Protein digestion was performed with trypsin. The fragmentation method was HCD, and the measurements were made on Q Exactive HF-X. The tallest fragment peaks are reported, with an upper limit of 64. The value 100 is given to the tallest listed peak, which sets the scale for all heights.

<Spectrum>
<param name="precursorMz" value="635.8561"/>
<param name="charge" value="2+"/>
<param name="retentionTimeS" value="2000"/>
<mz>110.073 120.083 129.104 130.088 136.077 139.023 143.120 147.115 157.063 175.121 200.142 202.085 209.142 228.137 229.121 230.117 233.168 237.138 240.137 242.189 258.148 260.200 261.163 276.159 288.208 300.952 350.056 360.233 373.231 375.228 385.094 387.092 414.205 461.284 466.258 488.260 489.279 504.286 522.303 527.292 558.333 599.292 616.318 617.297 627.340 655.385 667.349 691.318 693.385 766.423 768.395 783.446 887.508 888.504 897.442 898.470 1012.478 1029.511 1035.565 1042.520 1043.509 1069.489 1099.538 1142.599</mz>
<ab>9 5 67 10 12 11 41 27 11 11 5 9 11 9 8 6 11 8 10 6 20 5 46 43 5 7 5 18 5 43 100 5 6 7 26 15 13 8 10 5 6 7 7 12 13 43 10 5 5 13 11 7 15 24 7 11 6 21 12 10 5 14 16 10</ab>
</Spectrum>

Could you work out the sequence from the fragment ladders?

Precursor m/z 635.8561, charge 2+, neutral mass 1269.698 Da.

From the C-terminus, the y series, with water plus one proton (19.018) as its origin:
y1 147.115: +128.097 = K
y2 260.200: +113.085 = L/I
y? 558.333: +298.133 = an unassigned stretch
y? 655.385: +97.052 = P
y? 783.446: +128.061 = Q
y? 898.470: +115.024 = D
y? 1029.511: +131.041 = M
y? 1142.599: +113.088 = L/I
MH+ - last y ion: 128.11 = K

Take a proton (1.007) as the start and read the b series from the N-terminus:
b2 242.189: +241.182 = a gap (could be K + L/I, in either order)
b3 373.231: +131.042 = M
b4 488.260: +115.029 = D
b5 616.318: +128.058 = Q

Result: KLMDQP[298.133 Da]LK, incomplete where a mass is shown. Leu and Ile weigh the same, so both are written L.

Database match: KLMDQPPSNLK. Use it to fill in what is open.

298.133 Da is PSN, whose residues add up to 298.128.
Peptide mass: 1269.675 Da (calculated).

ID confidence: 99%
Explained peaks: y1-H2O (129.104), y1-NH3 (130.088), y1 (147.115), b2 (242.189), y2 (260.200), b3 (373.231), b4 (488.260), y5 (558.333), b5-NH3 (599.292), b5 (616.318), prec-NH3++ (627.340), y6 (655.385), y7-NH3 (766.423), y7 (783.446), y8 (898.470), y9 (1029.511), y10 (1142.599)